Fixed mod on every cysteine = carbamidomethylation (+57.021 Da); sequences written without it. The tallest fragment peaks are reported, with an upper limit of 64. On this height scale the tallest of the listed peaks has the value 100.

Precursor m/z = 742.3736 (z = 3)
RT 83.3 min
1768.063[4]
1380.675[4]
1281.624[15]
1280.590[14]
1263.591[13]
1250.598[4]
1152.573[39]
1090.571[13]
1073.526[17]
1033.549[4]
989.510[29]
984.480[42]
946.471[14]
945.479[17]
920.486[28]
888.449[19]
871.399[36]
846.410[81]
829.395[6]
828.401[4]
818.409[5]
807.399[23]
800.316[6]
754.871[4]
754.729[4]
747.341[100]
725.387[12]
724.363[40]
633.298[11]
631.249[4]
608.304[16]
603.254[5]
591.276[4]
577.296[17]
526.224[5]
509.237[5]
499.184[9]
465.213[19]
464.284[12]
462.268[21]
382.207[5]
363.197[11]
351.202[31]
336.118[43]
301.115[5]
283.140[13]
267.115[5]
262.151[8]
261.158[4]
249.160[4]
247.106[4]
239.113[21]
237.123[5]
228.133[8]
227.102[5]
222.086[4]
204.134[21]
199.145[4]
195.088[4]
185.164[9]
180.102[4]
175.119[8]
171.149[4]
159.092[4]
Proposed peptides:
* THPEPANVVQYTYNFIFGK (high)
Mods: none; Mass error: +1.6 ppm; Explained intensity: 55%; Species: Sordaria macrospora; Residues the ladder does not order: T1-H2, P3-E4, P5-A6, N14-F15, G18-K19
Fragment matches: 171.149 internal VV-CO; 199.145 internal VV; 204.134 y2; 227.102 internal PE; 228.133 internal VQ; 239.113 b2; 261.158 internal FI; 283.140 internal PAN; 351.202 y3; 363.197 y6²⁺; 382.207 internal PANV; 464.284 y4; 465.213 b4; 509.237 internal PEPAN; 608.304 internal PEPANV; 633.298 b6; 725.387 y6; 747.341 b7; 818.409 a8; 828.401 b8-H2O; 829.395 b8-NH3; 846.410 b8; 888.449 y7; 945.479 b9; 989.510 y8; 1073.526 b10; 1152.573 y9; 1263.591 y10-NH3

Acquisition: The sample was obtained from Sordaria macrospora. Recorded for this sample: strain: R19027 (wild type); genotype: wild type; genome: PRJNA391581; material: mycelium; time: 7 days; medium: BMM liquid medium; method: trypsin digestion, pH 8. Peptides were generated by digestion with trypsin.